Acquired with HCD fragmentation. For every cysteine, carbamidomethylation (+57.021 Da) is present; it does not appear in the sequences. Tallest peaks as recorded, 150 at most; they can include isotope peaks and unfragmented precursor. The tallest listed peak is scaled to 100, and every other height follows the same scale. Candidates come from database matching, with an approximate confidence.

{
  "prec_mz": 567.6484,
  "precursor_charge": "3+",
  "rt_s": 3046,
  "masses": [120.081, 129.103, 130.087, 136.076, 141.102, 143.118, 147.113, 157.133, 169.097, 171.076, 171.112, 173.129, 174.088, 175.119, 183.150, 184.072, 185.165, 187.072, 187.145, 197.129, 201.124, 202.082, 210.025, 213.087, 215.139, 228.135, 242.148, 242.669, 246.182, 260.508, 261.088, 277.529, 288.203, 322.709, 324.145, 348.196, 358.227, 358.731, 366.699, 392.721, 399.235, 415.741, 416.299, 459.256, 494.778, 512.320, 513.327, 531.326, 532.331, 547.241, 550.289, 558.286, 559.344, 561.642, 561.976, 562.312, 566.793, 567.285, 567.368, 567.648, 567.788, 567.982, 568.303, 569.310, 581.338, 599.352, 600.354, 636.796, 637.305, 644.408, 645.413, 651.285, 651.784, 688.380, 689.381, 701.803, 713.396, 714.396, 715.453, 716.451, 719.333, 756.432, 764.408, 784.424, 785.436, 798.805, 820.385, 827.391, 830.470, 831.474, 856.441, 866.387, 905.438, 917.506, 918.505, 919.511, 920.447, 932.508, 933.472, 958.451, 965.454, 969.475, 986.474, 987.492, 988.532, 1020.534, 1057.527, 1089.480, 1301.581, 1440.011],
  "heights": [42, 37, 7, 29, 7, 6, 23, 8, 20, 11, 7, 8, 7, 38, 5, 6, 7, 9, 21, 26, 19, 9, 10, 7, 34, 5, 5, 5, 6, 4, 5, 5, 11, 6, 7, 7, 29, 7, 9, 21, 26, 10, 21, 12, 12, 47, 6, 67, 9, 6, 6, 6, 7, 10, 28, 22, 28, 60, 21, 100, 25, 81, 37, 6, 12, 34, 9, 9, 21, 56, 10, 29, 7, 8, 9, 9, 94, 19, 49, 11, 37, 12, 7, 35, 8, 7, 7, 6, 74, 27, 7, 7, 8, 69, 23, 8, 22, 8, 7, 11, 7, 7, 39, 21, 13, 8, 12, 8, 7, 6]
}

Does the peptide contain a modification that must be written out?
No, there is none to report.

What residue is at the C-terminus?
Arginine, symbol R.

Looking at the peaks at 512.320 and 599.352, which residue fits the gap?
The gap is 87.032, which matches serine (S), residue mass 87.032.

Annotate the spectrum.
ion	m/z
y1	175.12
y2	288.20
y3	416.30
y4	531.33
y5	644.41
y5^2	322.71
y6	715.45
y6^2	358.23
y7	830.47
y7^2	415.74
y8	917.51
y8^2	459.26
y9^2	494.78
b3	399.24
b4	512.32
b5	599.35
b6	713.40
b7^2	392.72
b10	1057.53
y14-17^2	764.41
b5-18	581.34
b6-18^2	348.20
prec-18^3	561.64
prec-17^3	561.98
prec^3	567.65
internal-IS-28	173.13
internal-SN-28	174.09
internal-SN-18	184.07
internal-DA	187.07
internal-IS	201.12
internal-SN	202.08
y6^2+i	358.73
b4+i	513.33
y4+i	532.33
prec-17^3+i	562.31
prec^3+i	567.98
b5+i	600.35
y5+i	645.41
b6+i	714.40
y6+i	716.45
y7+i	831.47
y8+i	918.51
y8+2i	919.51

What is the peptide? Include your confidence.
* RELISNASDALDKIR (99%)

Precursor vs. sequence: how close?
+1.0 ppm, based on a calculated m/z of 567.6478.

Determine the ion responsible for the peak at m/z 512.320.
The peak at m/z 512.320 comes from b4, that is, the first 4 residues (RELI), charge 1+.

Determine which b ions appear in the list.
b3, b4, b5, b6, b7 and b10.

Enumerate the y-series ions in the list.
y1, y2, y3, y4, y5, y6, y7, y8 and y9.